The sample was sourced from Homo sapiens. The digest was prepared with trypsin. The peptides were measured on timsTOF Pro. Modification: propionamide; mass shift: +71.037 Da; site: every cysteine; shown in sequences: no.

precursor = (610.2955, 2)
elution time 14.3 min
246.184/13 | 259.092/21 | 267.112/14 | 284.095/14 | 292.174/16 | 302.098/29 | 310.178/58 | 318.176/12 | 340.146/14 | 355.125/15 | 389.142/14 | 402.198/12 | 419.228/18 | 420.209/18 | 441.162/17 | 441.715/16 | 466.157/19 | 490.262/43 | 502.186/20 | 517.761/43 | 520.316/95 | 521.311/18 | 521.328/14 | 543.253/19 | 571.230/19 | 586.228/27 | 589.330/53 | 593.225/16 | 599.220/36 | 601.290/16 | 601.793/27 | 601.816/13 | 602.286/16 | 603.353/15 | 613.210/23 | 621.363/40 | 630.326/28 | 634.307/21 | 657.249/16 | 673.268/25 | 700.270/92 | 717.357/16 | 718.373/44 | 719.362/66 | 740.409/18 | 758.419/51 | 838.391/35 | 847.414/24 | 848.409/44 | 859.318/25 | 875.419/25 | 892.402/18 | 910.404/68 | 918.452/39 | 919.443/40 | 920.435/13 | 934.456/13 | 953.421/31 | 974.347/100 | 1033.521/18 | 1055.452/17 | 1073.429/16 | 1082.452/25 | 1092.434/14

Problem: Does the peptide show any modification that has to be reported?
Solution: Negative.

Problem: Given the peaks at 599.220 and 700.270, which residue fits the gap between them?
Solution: The spacing of 101.050 matches threonine (T), whose residue mass is 101.048.

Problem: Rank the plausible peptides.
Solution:
- GETCHTPLYK (prob. 99%)

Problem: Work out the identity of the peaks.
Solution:
310.178,y2
520.316,y4
571.230,a5
599.220,b5
601.290,p-18^2
603.353,y5-18
621.363,y5
700.270,b6
740.409,y6-18
758.419,y6
892.402,b8-18
910.404,b8
1033.521,y8
1055.452,b9-18
Likely also present: DGEAEEVATNGK (2+), giving b3 302.098, y3 318.176, y4 419.228, y5 490.262, y6 589.330, y7 718.373, y8 847.414, y9 918.452